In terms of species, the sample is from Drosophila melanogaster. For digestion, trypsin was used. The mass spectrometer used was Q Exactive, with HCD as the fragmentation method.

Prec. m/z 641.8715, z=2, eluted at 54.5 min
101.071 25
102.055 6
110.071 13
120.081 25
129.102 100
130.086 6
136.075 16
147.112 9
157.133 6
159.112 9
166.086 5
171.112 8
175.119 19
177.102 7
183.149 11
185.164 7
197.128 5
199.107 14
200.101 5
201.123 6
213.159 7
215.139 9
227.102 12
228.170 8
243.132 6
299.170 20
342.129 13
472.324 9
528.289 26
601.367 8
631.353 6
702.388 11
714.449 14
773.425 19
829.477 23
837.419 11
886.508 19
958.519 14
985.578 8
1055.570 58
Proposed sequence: KVPEDLELLAR
P(correct): 99%
Mods: none | Molecular formula: C57H99N15O18 | Calculated monoisotopic mass: 1281.7293 Da | Bond coverage: 7 of 10 | From protein: Serine/threonine-protein kinase PITSLRE (Pitslre, Q9VPC0) | Location: 286-296 | Residues whose order the peaks leave open: K1-V2, L8-A10
Peak labels: 102.06 = imm(E) | 175.12 = y1 | 228.17 = b2 | 342.13 = internal PED | 472.32 = y4 | 528.29 = y9++ | 601.37 = y5 | 714.45 = y6 | 829.48 = y7 | 958.52 = y8 | 1055.57 = y9